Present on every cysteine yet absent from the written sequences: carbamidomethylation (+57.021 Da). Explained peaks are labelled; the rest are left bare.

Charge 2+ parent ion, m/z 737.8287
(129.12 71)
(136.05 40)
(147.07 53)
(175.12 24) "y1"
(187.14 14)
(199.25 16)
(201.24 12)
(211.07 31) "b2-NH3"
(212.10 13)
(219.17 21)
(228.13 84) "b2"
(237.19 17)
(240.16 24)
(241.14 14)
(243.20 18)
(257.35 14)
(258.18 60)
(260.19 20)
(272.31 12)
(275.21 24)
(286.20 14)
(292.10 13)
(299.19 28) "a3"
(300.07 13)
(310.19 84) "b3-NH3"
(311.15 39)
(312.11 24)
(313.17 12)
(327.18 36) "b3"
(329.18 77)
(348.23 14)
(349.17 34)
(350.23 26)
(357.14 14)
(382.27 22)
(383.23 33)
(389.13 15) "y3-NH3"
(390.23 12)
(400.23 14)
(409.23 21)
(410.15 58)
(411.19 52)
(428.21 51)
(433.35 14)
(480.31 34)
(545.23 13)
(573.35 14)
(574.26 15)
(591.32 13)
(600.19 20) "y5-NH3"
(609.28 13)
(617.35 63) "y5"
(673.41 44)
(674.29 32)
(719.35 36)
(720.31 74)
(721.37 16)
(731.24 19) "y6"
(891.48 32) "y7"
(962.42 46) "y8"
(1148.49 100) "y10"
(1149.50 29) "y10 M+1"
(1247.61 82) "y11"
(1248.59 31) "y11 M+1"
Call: VQVGEACNPNACR
Match probability: 0.99
Next best: none close
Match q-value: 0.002 | Precursor neutral mass: 1473.643 Da

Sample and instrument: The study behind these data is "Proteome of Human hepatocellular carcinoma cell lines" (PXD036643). Sampled organism(s): Homo sapiens. The sample: run type: fraction series; strain: HCCLM3; material: cultured cells; health: hepatocellular carcinoma; medium: DMEM with 10% fetal bovine serum; extract: whole-cell lysate tryptic peptides, high-pH reversed-phase fractionated; fraction: 2. Proteins were cut into peptides with trypsin. Fragmentation: HCD; instrument: Q Exactive HF. Fragments were measured at unit resolution, so match them within 0.5 m/z.